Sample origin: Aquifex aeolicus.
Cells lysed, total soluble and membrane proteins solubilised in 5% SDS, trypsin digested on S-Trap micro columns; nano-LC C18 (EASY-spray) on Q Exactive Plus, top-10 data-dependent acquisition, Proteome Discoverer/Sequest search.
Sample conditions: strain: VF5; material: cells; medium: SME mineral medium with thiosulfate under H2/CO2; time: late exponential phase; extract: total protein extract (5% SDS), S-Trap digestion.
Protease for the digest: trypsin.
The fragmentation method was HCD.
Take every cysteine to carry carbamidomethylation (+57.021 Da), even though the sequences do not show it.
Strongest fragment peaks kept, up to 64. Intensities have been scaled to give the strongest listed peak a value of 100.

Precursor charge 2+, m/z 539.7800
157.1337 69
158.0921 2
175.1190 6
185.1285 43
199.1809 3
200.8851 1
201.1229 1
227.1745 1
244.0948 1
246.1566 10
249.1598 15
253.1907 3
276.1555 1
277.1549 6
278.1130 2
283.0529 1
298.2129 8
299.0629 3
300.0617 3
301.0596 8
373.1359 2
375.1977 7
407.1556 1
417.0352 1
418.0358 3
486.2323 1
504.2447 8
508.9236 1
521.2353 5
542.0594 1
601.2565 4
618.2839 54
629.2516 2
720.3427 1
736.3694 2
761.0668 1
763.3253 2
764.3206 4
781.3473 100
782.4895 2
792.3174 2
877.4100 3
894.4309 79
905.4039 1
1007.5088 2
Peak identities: y1 +R 175.12, y2 +A 246.16, y3 +E 375.20, y4 +E 504.24, y5 +N 618.28, y6 +Y 781.35, y7 +I 894.43, y8 +I 1007.51, b2 +AI 185.13, b3 +I 298.21, y1-NH3 158.09, y4-H2O 486.23, y5-NH3 601.26, y6-NH3 764.32, y7-NH3 877.41, a2 157.13, int(II-CO) 199.18, int(II) 227.17, int(NE) 244.09, int(IY-CO) 249.16, int(IY) 277.15, int(YN) 278.11, int(NEE) 373.14, int(YNE) 407.16
Proposed sequence: AIIYNEEAR
Posterior probability: 99%
PTMs: none
Formula: C47H75N13O16
Calculated mass: 1077.5455 Da
Share of listed intensity explained: 90%
Protein match: Chaperonin GroEL (groEL, O67943)
Protein positions: 5-13
Residues whose order the peaks leave open: none